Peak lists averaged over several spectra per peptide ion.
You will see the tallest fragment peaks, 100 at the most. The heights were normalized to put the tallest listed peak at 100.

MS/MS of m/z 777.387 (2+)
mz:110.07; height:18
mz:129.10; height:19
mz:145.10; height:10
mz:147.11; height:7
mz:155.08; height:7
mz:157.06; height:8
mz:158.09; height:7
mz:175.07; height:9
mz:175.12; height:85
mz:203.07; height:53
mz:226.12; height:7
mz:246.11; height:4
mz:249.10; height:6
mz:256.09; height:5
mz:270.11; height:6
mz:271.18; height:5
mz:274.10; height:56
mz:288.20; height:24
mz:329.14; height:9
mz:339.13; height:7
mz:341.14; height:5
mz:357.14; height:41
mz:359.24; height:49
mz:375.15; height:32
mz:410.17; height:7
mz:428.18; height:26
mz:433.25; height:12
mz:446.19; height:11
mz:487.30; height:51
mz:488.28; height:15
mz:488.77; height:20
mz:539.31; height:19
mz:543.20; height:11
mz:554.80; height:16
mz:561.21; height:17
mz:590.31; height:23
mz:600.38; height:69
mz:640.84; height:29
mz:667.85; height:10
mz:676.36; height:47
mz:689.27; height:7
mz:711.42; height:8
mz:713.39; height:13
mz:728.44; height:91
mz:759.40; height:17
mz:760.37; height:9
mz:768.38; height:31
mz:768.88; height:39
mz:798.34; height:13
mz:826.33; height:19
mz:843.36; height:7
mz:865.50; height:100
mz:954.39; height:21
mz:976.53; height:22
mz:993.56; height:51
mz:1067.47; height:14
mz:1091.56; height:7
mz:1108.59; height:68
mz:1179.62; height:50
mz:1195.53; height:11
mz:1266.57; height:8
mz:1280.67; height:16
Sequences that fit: {"SDATADQHQLQALR": 0.99}
Calculated mass: 1552.7594 Da
Matched intensity: 88%
Source protein: Uncharacterized tRNA/rRNA methyltransferase LasT (lasT, P37005)
Residues: 165-178
Species: Escherichia coli
Order not shown by the fragments: S1-D2
Interpreted peaks: 110.07 (Imm-H); 158.09 (y1-NH3+); 175.07 (a2+); 175.12 (y1+); 203.07 (b2+); 246.11 (a3+); 256.09 (b3-H2O+); 271.18 (y2-NH3+); 274.10 (b3+); 288.20 (y2+); 357.14 (b4-H2O+); 359.24 (y3+); 375.15 (b4+); 428.18 (b5-H2O+); 433.25 (y7++); 446.19 (b5+); 487.30 (y4+); 488.77 (y8-NH3++); 543.20 (b6-H2O+); 554.80 (y9++); 561.21 (b6+); 590.31 (y10++); 600.38 (y5+); 640.84 (y11++); 667.85 (y12-NH3++); 676.36 (y12++); 689.27 (b7+); 711.42 (y6-NH3+); 728.44 (y6+); 768.38 (parent-H2O++); 768.88 (parent-NH3++); 798.34 (a8+); 826.33 (b8+); 865.50 (y7+); 954.39 (b9+); 976.53 (y8-NH3+); 993.56 (y8+); 1067.47 (b10+); 1091.56 (y9-NH3+); 1108.59 (y9+); 1179.62 (y10+); 1195.53 (b11+); 1266.57 (b12+); 1280.67 (y11+)

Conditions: This sample is of Escherichia coli origin. Ions fragmented via HCD.